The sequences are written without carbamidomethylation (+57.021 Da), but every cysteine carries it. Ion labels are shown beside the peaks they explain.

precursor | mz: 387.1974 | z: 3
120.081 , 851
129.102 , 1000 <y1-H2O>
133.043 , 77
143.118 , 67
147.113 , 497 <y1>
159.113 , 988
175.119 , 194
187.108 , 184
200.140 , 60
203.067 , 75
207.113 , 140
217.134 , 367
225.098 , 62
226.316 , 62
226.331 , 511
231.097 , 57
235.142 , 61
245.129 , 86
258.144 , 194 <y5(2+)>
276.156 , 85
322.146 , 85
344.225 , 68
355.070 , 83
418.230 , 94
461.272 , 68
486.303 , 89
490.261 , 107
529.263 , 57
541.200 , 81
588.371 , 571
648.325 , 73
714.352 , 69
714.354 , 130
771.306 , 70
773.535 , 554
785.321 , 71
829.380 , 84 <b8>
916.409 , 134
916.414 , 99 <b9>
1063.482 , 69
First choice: KM(ox)SQPGSPSPK (confidence 0.60) or AAHESKM(ox)IEK (confidence 0.05) or anything else (confidence 0.35)
Neutral mass: 1158.570 Da

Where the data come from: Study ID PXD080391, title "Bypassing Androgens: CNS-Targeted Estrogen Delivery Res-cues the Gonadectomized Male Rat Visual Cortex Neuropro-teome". Sample from Rattus norvegicus. Sample details: strain: Brown Norway; material: visual cortex; treatment: orchiectomy. Peptides were generated by digestion with trypsin. Tandem mass spectra were obtained on Orbitrap Exploris 480.